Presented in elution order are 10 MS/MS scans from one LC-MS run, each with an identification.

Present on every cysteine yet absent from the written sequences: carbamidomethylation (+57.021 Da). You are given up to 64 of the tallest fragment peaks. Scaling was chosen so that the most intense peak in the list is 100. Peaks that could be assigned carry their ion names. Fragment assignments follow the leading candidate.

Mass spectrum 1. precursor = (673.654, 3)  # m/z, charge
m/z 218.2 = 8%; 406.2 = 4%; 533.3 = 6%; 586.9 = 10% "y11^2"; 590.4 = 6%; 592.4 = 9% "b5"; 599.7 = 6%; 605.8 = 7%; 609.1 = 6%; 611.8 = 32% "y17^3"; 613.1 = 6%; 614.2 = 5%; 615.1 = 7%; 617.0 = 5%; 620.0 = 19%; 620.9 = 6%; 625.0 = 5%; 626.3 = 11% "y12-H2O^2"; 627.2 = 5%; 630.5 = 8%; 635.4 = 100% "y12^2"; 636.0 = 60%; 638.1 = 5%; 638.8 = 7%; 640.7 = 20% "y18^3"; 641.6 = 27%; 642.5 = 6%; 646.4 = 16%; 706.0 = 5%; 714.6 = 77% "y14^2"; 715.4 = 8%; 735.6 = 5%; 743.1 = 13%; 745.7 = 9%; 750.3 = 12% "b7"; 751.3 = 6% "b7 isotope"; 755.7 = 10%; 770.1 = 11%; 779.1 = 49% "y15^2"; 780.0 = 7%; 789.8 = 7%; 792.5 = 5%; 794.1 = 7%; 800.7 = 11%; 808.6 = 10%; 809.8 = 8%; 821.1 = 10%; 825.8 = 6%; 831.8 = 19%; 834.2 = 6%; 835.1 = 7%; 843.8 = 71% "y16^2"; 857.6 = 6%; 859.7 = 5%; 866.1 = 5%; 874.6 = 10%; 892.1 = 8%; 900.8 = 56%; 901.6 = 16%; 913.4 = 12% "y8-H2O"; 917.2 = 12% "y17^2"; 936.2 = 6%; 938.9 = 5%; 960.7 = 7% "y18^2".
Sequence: VSM(+15.99)EESAPPSGSPRESVEK [very likely]
Monoisotopic mass: 2017.9262 Da
Intensity explained: 46%
Cleavages seen: 7 of 18
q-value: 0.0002
Observed mass: 2017.940 Da
Order taken from the database: S6-A7, P9-K19

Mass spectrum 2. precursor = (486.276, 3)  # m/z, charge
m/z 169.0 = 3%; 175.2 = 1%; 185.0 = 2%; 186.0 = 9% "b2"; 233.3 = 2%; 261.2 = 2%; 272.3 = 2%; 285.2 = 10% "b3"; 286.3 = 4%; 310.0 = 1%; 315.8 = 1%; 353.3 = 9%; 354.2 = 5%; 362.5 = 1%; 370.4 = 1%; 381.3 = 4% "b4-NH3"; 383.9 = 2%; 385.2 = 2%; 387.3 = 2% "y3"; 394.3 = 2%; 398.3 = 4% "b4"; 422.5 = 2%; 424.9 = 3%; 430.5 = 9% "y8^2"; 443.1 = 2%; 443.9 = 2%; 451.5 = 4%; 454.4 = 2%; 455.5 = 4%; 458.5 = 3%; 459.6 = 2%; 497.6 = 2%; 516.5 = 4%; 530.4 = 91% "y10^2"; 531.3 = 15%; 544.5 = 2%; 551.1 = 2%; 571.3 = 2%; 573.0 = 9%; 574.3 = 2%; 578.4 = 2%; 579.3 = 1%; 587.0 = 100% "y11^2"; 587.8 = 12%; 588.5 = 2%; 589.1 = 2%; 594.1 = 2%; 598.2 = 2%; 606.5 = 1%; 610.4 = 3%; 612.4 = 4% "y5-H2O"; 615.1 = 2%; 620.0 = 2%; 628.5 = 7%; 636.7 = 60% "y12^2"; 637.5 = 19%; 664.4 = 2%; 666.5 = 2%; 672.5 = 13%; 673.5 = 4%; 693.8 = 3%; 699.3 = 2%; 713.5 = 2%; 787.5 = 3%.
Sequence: ANVIVTGGDDKVLR [near certain]
Monoisotopic mass: 1455.8045 Da
Intensity explained: 61%
Cleavages seen: 5 of 13
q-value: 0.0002
Observed mass: 1455.806 Da
Order taken from the database: A1-N2, V5-T6, G7-K11, V12-R14

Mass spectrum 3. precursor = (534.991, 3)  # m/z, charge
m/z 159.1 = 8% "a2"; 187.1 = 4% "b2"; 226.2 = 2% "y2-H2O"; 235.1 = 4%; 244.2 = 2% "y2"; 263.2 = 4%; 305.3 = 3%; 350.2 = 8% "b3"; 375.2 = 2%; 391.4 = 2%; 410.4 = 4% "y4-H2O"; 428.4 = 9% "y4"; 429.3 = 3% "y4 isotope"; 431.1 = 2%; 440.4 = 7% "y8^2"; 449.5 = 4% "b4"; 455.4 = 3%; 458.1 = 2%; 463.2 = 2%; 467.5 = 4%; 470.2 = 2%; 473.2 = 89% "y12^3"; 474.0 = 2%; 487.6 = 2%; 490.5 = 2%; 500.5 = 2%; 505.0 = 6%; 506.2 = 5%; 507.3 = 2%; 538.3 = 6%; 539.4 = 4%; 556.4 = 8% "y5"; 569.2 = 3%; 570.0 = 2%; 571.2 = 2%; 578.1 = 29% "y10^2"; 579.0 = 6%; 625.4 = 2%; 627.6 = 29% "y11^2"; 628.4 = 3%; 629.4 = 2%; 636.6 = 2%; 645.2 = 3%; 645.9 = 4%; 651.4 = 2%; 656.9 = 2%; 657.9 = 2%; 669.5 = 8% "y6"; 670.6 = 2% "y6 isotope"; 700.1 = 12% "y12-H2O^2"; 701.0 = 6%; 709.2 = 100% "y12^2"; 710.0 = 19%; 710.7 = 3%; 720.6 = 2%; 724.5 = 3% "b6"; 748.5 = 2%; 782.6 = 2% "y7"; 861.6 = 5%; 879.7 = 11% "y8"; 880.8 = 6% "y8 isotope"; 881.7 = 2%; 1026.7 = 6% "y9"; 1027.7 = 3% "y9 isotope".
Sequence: SVYVKFPLLKPSPK [near certain]
Monoisotopic mass: 1601.9545 Da
Intensity explained: 73%
Cleavages seen: 10 of 13
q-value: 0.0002
Observed mass: 1601.951 Da
Order taken from the database: S1-V2, P11-S12, P13-K14

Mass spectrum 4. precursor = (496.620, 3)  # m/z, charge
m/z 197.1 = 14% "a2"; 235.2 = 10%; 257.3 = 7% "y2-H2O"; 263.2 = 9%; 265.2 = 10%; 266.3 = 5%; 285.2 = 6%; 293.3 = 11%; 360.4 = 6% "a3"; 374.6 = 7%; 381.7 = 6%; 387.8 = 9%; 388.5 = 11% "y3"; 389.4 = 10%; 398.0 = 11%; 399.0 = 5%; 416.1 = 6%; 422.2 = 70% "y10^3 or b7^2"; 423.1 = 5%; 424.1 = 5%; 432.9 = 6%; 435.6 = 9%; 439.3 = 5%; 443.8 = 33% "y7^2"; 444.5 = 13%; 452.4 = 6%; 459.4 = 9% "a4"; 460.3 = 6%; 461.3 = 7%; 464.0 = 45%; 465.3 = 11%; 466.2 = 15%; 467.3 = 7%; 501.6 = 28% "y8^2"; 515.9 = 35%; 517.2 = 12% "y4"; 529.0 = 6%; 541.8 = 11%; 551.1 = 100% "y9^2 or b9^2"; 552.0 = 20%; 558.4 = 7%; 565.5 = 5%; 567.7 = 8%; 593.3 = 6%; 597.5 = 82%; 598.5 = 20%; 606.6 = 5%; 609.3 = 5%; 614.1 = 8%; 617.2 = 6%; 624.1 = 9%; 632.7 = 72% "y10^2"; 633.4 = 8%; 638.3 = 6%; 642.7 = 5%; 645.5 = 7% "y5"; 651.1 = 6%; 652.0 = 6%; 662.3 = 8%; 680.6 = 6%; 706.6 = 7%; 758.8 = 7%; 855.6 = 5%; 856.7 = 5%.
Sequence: (-17.03)-QIYVDKLQELKK [near certain]
Monoisotopic mass: 1486.8395 Da
Intensity explained: 40%
Cleavages seen: 6 of 11
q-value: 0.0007
Observed mass: 1486.838 Da
Order taken from the database: Q1-I2, Y3-V4, K6-L7, L10-K12

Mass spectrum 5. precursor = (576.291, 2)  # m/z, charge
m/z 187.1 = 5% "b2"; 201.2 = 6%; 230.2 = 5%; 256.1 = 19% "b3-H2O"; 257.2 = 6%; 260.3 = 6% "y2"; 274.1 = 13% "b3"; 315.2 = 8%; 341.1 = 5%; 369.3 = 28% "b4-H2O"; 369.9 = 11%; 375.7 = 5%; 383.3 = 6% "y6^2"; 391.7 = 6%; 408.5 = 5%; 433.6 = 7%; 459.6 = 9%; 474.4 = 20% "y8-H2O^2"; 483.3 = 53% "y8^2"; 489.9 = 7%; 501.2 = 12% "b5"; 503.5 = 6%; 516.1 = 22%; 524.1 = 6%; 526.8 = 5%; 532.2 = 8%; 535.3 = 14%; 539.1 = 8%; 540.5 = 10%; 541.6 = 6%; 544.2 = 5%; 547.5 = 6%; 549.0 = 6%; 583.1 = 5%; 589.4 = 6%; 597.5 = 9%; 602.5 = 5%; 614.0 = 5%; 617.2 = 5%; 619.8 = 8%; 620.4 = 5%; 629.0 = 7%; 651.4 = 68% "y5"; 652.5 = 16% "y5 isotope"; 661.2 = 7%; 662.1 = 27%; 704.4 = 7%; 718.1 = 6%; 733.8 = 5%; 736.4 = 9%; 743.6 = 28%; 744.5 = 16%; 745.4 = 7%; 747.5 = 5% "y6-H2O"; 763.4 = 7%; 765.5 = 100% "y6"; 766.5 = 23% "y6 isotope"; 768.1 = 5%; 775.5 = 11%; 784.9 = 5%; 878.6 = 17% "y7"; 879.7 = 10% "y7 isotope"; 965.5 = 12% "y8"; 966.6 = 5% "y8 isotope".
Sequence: DASINPM(+15.99)FLK [near certain]
Monoisotopic mass: 1150.5692 Da
Intensity explained: 52%
Cleavages seen: 5 of 9
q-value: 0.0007
Observed mass: 1150.567 Da
Order taken from the database: D1-A2, P6-F8, L9-K10

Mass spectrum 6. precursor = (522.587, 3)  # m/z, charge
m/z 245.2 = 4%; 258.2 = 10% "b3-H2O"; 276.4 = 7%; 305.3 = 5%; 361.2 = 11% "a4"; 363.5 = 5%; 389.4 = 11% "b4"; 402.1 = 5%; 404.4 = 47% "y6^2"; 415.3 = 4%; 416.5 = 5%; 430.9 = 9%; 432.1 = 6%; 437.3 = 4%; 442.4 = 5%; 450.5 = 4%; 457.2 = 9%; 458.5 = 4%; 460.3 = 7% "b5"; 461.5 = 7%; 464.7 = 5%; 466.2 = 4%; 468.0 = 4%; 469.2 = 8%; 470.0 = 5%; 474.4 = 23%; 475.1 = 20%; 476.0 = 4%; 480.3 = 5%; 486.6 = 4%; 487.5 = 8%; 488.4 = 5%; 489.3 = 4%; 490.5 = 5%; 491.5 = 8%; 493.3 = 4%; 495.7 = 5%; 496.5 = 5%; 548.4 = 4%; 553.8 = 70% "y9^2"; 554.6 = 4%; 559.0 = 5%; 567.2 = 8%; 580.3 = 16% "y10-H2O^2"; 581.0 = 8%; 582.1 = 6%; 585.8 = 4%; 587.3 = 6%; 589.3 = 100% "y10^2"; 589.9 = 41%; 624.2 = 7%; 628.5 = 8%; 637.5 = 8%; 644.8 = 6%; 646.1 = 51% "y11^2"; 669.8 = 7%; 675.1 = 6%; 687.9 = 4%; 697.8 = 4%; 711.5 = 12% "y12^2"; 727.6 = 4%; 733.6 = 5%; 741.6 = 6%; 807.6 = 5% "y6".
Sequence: GSMIASPDPEKMFR [near certain]
Monoisotopic mass: 1564.7378 Da
Intensity explained: 49%
Cleavages seen: 5 of 13
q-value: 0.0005
Observed mass: 1564.739 Da
Order taken from the database: G1-S2, S6-D8, P9-R14

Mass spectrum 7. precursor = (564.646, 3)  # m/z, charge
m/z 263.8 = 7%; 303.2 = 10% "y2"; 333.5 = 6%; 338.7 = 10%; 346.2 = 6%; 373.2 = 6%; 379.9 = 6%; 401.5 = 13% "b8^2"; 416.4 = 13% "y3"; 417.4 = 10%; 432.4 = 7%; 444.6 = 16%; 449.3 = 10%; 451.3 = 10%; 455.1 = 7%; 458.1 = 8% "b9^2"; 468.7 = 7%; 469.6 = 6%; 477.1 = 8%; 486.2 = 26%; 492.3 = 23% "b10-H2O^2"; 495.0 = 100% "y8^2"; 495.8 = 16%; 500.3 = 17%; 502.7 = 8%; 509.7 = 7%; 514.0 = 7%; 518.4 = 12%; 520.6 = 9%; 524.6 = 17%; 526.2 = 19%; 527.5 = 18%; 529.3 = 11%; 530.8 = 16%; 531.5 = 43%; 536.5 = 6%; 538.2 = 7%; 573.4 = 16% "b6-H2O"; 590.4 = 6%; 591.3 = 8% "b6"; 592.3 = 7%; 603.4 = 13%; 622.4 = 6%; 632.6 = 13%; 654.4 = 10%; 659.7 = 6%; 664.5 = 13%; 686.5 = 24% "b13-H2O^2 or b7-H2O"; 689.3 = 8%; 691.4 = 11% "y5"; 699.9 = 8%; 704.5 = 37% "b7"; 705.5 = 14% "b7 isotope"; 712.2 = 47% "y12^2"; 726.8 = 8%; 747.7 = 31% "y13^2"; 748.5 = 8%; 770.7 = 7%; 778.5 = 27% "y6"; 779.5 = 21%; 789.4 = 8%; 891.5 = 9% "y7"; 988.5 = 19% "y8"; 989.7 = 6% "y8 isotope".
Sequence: TPAPSHLPLSFQLQR [near certain]
Monoisotopic mass: 1690.9155 Da
Intensity explained: 45%
Cleavages seen: 9 of 14
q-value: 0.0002
Observed mass: 1690.916 Da
Order taken from the database: T1-P2, P4-H6, F11-Q12, Q14-R15

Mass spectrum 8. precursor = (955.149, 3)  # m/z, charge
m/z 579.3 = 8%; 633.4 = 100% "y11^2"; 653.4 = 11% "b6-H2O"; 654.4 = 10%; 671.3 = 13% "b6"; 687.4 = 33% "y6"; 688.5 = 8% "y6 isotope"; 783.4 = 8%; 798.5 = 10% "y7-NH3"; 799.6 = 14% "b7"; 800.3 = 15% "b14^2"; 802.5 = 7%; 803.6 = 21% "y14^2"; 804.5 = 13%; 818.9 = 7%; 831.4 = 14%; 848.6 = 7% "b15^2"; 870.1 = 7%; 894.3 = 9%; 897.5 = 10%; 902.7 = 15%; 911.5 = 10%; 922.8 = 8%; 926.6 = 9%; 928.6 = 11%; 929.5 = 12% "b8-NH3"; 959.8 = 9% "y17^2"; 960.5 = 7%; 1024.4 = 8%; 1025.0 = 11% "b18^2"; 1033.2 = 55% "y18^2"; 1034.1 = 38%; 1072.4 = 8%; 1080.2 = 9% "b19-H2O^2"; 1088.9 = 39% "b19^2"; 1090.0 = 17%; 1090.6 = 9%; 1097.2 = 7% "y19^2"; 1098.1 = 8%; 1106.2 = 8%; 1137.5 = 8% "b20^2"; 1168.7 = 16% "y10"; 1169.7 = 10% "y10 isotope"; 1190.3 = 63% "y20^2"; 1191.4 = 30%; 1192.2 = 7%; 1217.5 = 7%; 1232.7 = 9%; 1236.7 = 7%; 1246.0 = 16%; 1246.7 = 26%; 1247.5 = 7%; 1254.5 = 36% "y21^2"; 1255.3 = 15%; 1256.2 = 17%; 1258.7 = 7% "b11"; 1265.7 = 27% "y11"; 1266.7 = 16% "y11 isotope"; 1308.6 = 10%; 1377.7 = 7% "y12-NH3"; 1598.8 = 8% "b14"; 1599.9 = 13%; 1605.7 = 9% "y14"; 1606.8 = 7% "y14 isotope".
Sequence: GSLVQWQFPSKPNEPPQQQPVSEQK [near certain]
Monoisotopic mass: 2862.4301 Da
Intensity explained: 59%
Cleavages seen: 11 of 24
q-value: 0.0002
Observed mass: 2862.425 Da
Order taken from the database: G1-V4, P9-K11, P12-E14, P16-Q18, V21-K25

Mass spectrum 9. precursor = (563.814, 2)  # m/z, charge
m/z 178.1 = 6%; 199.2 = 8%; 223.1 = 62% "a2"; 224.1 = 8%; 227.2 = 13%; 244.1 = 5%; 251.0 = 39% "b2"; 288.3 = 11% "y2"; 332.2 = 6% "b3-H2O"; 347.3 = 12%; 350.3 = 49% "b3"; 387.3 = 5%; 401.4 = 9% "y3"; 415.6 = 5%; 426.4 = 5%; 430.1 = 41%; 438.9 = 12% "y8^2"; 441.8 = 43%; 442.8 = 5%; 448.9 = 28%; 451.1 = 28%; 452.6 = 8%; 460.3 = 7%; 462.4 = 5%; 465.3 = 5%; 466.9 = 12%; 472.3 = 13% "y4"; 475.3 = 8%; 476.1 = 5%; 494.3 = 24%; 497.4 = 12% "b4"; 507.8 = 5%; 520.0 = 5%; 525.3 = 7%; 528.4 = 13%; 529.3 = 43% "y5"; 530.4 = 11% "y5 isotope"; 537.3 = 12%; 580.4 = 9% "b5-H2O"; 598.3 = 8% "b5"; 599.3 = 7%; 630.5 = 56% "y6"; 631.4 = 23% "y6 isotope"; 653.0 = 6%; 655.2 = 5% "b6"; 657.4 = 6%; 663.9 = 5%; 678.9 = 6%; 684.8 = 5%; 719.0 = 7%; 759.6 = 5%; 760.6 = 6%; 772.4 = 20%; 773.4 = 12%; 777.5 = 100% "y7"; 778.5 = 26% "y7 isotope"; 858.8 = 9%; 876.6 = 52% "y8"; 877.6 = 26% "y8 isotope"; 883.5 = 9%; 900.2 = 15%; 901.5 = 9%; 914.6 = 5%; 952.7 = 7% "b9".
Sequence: SYVFTGAIIR [near certain]
Monoisotopic mass: 1125.6182 Da
Intensity explained: 56%
Cleavages seen: 8 of 9
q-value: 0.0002
Observed mass: 1125.613 Da
Order taken from the database: S1-Y2

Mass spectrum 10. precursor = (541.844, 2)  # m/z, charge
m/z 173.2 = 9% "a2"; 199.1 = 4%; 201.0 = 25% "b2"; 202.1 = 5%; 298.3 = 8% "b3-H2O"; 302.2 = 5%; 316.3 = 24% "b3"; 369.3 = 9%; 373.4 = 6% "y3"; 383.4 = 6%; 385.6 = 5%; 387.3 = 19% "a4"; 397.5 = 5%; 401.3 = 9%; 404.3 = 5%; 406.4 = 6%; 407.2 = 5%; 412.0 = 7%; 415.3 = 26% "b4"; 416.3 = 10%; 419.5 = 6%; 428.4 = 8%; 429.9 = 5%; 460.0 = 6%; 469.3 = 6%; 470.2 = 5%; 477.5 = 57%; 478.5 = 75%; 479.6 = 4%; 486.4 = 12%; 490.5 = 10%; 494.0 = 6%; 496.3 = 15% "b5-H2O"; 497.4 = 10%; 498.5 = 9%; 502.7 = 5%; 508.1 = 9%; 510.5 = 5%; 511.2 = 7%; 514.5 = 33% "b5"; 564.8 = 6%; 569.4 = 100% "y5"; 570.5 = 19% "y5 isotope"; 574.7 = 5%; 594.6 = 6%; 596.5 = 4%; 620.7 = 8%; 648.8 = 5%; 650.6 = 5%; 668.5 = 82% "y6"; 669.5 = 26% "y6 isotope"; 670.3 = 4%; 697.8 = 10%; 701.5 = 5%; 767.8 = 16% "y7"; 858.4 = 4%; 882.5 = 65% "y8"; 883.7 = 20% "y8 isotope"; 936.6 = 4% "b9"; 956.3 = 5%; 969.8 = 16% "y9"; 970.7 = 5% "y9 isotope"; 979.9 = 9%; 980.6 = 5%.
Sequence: LSDVVPVILK [near certain]
Monoisotopic mass: 1081.6747 Da
Intensity explained: 56%
Cleavages seen: 7 of 9
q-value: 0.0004
Observed mass: 1081.673 Da
Order taken from the database: P6-V7

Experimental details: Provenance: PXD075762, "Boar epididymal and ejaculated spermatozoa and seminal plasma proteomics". The sample was obtained from Sus scrofa domesticus. The study characterises the proteomes of boar epididymal spermatozoa, ejaculated spermatozoa and seminal plasma to identify seminal plasma proteins bound to ejaculated sperm. Pooled samples from several boars were separated by SDS-PAGE into 20 gel bands each, and each band was analysed by nanoLC-MS/MS, in technical triplicate for the sperm samples. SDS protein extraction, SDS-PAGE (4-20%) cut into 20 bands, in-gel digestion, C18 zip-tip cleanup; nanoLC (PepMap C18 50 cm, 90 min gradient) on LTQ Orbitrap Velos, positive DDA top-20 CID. Sample conditions: strain: Pietrain; material: ejaculated spermatozoa; health: mature fertile; fraction: gel band 3; extract: SDS extraction, SDS-PAGE in-gel tryptic digest. Enzyme used for proteolysis: trypsin. Fragmentation: CID; instrument: LTQ Orbitrap Velos. MS2 resolution: low (0.5 m/z tolerance).